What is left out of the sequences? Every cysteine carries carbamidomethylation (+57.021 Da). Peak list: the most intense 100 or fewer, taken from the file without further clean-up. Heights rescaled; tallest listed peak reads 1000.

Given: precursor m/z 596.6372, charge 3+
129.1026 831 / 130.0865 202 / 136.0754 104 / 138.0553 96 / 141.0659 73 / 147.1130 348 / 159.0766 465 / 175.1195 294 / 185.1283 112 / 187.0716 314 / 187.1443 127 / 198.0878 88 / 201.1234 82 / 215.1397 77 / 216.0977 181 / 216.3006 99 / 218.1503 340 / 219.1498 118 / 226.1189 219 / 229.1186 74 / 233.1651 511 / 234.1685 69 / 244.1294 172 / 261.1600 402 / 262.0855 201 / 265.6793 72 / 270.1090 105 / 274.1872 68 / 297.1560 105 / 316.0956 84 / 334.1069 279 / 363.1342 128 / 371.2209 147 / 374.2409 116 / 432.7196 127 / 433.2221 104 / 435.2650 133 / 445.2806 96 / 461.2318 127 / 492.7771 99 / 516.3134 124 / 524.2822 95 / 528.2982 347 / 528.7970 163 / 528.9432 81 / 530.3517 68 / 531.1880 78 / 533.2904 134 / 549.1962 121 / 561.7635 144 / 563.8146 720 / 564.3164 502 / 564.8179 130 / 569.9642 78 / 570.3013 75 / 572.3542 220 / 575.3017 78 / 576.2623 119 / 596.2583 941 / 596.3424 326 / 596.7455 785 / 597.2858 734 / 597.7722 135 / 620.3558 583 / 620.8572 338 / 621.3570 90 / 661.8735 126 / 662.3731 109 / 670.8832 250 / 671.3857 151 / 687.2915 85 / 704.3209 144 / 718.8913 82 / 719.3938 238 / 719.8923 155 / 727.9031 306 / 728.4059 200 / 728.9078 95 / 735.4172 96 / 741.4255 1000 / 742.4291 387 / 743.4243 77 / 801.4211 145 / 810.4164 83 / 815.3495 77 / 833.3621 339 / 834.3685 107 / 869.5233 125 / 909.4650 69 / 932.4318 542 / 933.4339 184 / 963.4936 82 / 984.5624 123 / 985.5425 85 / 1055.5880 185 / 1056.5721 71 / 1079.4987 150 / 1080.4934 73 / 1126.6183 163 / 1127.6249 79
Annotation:
| m/z | ion |
|---|---|
| 129.1026 | y1-H2O |
| 130.0865 | y1-NH3 |
| 147.1130 | y1 |
| 159.0766 | a2 |
| 185.1283 | int(LA) |
| 187.0716 | b2 |
| 187.1443 | int(TL-CO) |
| 198.0878 | int(NT-H2O) |
| 201.1234 | y2-NH3 |
| 215.1397 | int(TL) |
| 216.0977 | int(NT) |
| 218.1503 | y2 |
| 226.1189 | int(PQ) |
| 244.1294 | int(DK) |
| 262.0855 | int(M(ox)N) |
| 270.1090 | b3-CH4SO |
| 297.1560 | int(PQA) |
| 316.0956 | b3-H2O |
| 334.1069 | b3 |
| 363.1342 | int(M(ox)NT) |
| 371.2209 | y8^2 |
| 374.2409 | y4 |
| 435.2650 | y9^2 |
| 445.2806 | y5 |
| 492.7771 | y10^2 |
| 516.3134 | y6 |
| 524.2822 | int(PQAAGV) |
| 528.2982 | y11^2 |
| 528.7970 | y11^2 isotope |
| 531.1880 | b5-H2O |
| 549.1962 | b5 |
| 563.8146 | y12^2 |
| 564.3164 | y12^2 isotope |
| 564.8179 | y12^2 2nd isotope |
| 575.3017 | precursor-CH4SO^3 |
| 620.3558 | y13^2 |
| 620.8572 | y13^2 isotope |
| 621.3570 | y13^2 2nd isotope |
| 661.8735 | y14-H2O^2 |
| 662.3731 | y14-H2O^2 isotope |
| 670.8832 | y14^2 |
| 671.3857 | y14^2 isotope |
| 718.8913 | y15-H2O^2 |
| 719.3938 | y15-NH3^2 |
| 719.8923 | y15-NH3^2 isotope |
| 727.9031 | y15^2 |
| 728.4059 | y15^2 isotope |
| 728.9078 | y15^2 2nd isotope |
| 741.4255 | y8 |
| 742.4291 | y8 isotope |
| 801.4211 | y16^2 |
| 869.5233 | y9 |
| 1055.5880 | y11 |
| 1126.6183 | y12 |
| 1127.6249 | y12 isotope |
Potential peptides:
1. DAM(ox)NTLAADKPQAAGVAK	near certain
Formula: C74H126N22O27S
Calculated mass: 1786.8883 Da
Precursor error: +0.8 ppm
Explained intensity: 59%
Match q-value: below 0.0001
Organism: Ectocarpus siliculosus
Precursor neutral mass: 1786.890 Da
Apparently also in the isolation window: IFVEQDGQEK, charge 2, m/z 596.80; its peaks: b2 261.1600, y5 576.2623, y6 704.3209, y7 833.3621, y8 932.4318, y9 1079.4987

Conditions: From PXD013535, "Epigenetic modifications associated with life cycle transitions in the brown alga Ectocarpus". The sample comes from Ectocarpus siliculosus. Sample details: strain: Ec32; material: histones from isolated nuclei; extract: acid-extracted histones, SDS-PAGE gel band, protease digest. Proteolysis was carried out with trypsin. The instrument was Q Exactive HF-X, and the fragmentation method was HCD.